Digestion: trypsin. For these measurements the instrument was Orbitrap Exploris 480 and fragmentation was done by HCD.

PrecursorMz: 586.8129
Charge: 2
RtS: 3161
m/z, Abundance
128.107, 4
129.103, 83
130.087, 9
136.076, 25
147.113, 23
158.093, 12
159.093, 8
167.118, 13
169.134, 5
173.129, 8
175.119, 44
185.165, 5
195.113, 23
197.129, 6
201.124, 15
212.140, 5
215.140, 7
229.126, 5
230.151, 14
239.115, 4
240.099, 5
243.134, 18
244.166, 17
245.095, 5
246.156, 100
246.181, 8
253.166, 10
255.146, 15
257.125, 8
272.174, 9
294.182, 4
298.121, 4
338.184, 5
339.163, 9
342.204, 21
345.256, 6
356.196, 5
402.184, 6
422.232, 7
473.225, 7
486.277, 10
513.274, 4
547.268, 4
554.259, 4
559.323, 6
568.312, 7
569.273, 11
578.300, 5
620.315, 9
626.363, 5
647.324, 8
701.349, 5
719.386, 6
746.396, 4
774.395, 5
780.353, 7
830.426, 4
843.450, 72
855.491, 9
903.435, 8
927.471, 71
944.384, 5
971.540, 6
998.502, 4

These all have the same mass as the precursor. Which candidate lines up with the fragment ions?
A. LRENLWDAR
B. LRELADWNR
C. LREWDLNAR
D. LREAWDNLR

Candidate A: LRENLWDAR. Matching b and y ions: 9 for A, 4 for B, 6 for C and 4 for D.

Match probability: 99%
Peak annotations:
y1-NH3	158.09
imm(W)	159.09
y1	175.12
y2-NH3	229.13
y2	246.16
b2-NH3	253.17
b4	513.27
y4	547.27
p-NH3++	578.30
b5	626.36
y6	774.40
y7	903.44
b7	927.47
b8	998.50